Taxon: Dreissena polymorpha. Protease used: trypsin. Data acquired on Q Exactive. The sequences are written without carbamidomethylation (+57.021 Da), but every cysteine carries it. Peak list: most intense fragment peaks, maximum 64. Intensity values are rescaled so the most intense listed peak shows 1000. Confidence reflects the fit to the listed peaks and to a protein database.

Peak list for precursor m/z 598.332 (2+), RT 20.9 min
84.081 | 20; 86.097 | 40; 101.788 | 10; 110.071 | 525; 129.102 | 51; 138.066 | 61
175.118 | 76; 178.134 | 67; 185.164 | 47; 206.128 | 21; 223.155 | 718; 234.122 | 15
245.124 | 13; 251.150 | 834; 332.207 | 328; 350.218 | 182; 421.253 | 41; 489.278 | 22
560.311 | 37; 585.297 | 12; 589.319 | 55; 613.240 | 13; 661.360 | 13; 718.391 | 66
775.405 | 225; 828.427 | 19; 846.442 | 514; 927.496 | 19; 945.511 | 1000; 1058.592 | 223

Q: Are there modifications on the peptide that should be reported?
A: No modifications to list.

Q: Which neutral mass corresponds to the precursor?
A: 1194.649 Da, obtained as 2 × (m/z − 1.00728).

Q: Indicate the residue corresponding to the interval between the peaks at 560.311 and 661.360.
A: It works out to 101.049, which fits threonine (T) (residue mass 101.048).

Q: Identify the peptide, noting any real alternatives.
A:
#1 HLVAGGTAGAVSR (near certain)

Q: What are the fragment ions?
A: 175.118 y1 | 489.278 y5 | 560.311 y6 | 661.360 y7 | 775.405 y9 | 846.442 y10 | 945.511 y11 | 1058.592 y12 | 251.150 b2 | 350.218 b3 | 421.253 b4 | 245.124 y2-NH3 | 828.427 y10-H2O | 927.496 y11-H2O | 332.207 b3-H2O | 223.155 a2 | 589.319 prec-H2O++ | 86.097 immonium L/I | 110.071 immonium H